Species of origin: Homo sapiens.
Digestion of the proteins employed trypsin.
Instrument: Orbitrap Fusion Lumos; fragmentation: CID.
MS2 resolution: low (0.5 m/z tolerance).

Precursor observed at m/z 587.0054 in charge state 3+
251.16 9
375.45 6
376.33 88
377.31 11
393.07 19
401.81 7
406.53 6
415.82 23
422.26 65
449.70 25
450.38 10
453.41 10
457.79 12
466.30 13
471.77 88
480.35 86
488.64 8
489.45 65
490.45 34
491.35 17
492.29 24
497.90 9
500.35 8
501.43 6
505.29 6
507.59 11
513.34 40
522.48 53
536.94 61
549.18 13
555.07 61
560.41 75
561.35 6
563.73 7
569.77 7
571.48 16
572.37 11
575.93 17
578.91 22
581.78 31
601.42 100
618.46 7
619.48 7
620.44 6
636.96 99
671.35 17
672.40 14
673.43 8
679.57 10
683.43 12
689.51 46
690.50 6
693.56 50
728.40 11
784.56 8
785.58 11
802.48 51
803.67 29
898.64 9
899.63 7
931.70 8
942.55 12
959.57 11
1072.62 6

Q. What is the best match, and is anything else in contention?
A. [TMT6plex]-DAAAILLDEQNK[TMT6plex] - 99%

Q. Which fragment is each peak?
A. 376.33 [y1], 377.31 [y1 isotope], 393.07 [b6 2+], 449.70 [b7 2+], 488.64 [y6 2+], 497.90 [b8-H2O 2+], 571.48 [b9 2+], 601.42 [y8 2+], 618.46 [y3], 636.96 [y9 2+], 671.35 [b5], 683.43 [b11-H2O 2+], 784.56 [b6]

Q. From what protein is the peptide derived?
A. Zinc finger matrin-type protein 5 (ZMAT5, Q9UDW3), residues 43 to 54.

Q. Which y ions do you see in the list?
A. y1, y3, y6, y8 and y9.

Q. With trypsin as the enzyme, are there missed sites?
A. Missed cleavages: none.